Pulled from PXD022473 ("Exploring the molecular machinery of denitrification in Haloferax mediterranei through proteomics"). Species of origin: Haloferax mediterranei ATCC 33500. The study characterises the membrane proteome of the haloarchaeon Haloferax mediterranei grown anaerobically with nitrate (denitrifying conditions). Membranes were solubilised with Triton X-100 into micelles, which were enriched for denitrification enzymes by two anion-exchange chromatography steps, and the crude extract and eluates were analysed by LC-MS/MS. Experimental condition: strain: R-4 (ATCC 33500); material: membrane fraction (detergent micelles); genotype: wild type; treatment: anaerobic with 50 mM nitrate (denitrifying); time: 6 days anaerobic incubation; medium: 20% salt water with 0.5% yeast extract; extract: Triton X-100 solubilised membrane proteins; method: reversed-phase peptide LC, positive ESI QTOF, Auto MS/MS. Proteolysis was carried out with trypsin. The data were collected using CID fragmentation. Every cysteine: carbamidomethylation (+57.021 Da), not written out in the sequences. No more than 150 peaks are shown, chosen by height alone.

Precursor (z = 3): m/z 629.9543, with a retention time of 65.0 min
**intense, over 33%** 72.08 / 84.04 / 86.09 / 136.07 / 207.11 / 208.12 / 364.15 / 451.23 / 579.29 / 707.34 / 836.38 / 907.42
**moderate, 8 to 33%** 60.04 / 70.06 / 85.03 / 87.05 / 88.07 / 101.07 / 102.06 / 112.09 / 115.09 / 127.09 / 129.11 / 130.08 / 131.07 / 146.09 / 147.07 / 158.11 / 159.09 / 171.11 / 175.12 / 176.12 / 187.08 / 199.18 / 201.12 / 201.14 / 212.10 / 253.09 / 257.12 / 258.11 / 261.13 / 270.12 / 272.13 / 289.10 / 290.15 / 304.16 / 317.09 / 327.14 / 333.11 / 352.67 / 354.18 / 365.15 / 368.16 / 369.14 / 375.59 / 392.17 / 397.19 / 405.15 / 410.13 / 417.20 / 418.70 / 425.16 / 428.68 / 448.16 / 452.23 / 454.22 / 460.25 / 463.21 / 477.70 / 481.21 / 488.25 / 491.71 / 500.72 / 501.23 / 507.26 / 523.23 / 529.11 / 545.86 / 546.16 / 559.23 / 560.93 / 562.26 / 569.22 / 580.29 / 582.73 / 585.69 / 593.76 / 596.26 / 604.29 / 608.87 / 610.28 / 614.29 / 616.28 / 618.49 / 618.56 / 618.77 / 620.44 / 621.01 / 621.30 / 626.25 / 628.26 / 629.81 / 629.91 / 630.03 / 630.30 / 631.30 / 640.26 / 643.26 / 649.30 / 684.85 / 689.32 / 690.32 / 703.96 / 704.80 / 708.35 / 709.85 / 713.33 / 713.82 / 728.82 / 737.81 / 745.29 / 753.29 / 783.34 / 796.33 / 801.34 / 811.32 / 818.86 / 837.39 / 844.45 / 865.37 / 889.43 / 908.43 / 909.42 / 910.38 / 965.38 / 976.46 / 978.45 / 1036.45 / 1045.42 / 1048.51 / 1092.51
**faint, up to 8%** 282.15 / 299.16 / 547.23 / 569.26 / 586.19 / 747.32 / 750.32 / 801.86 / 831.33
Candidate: AYEVWM(ox)NAAEQQFER, probability 99%
Modified residues: oxidation on M6
Chemical formula: C83H118N22O27S
Monoisotopic mass: 1886.8257 Da
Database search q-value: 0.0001
Protein match: Poly(3-hydroxyalkanoate) polymerase subunit PhaE (phaE, I3R9Z3)
Residues: 63-77
Measured neutral mass: 1886.841 Da
Peak assignments: [(207.11, "a2+"), (364.15, "b3+"), (72.08, "immonium V"), (136.07, "immonium Y"), (707.34, "y5+"), (451.23, "y3+"), (579.29, "y4+"), (84.04, "immonium E-H2O"), (836.38, "y6+"), (907.42, "y7+"), (649.30, "b5+"), (87.05, "immonium N"), (837.39, "y6+ isotope"), (102.06, "immonium E"), (908.43, "y7+ isotope"), (101.07, "immonium Q"), (354.18, "y5++"), (580.29, "y4+ isotope"), (175.12, "y1+"), (562.26, "y4-NH3+"), (452.23, "y3+ isotope"), (463.21, "b4+"), (690.32, "y5-NH3+"), (454.22, "y7++"), (258.11, "internal EQ"), (704.80, "y11-NH3++"), (112.09, "immonium R-NH3"), (818.86, "y13-NH3++"), (713.33, "y11++"), (978.45, "y8+"), (796.33, "b6+"), (418.70, "y6++"), (290.15, "y4++"), (1092.51, "y9+"), (889.43, "y7-H2O+"), (708.35, "y5+ isotope"), (481.21, "y8-NH3++"), (159.09, "immonium W"), (304.16, "y2+"), (910.38, "b7+"), (621.30, "a5+"), (547.23, "internal VWM(ox)N")]